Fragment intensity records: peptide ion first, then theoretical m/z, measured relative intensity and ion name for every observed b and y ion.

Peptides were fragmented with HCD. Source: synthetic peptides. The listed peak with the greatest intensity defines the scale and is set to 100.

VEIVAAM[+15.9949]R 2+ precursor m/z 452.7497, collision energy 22
175.119 2 y1
229.118 100 b2
232.618 1 y4++
282.152 2 y5++
322.154 2 y2
338.694 18 y6++
342.202 31 b3
393.191 14 y3
403.215 2 y7++
441.271 7 b4
464.229 56 y4
512.308 2 b5
563.297 66 y5
676.381 89 y6
805.424 12 y7

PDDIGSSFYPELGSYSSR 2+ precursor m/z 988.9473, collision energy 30
175.119 5 y1
213.087 11 b2
262.151 3 y2
328.114 92 b3
349.183 5 y3
441.198 15 b4
498.219 8 b5
512.246 4 y4
579.775 1 y10++
585.251 6 b6
599.278 4 y5
656.300 18 y6
672.284 5 b7
740.341 1 y13++
769.384 15 y7
819.352 6 b8
898.427 5 y8
982.415 4 b9
995.479 100 y9
1158.543 33 y10
1305.611 16 y11
1392.643 17 y12
1479.675 11 y13
1536.697 31 y14
1649.781 3 y15
1764.807 2 y16
1879.834 1 y17

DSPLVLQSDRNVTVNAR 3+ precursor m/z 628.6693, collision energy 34
175.119 23 y1
203.066 4 b2
246.156 2 y2
300.119 5 b3
360.199 4 y3
413.203 8 b4
459.267 4 y4
465.267 15 y8++
512.271 5 b5
522.781 3 y9++
560.315 10 y5
566.297 8 y10++
630.326 28 y11++
686.868 90 y12++
736.402 100 y13++
773.426 6 y7
792.944 45 y14++
841.471 32 y15++

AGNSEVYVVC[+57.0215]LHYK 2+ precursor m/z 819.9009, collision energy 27
129.066 2 b2
147.113 5 y1
243.109 8 b3
310.176 12 y2
330.141 13 b4
447.235 15 y3
459.183 18 b5
558.252 18 b6
560.319 8 y4
590.813 3 y9++
655.334 3 y10++
720.350 32 y5
819.418 51 y6
918.487 38 y7
1081.550 100 y8
1180.618 48 y9
1309.661 17 y10
1329.626 4 b12
1396.693 5 y11
1492.689 4 b13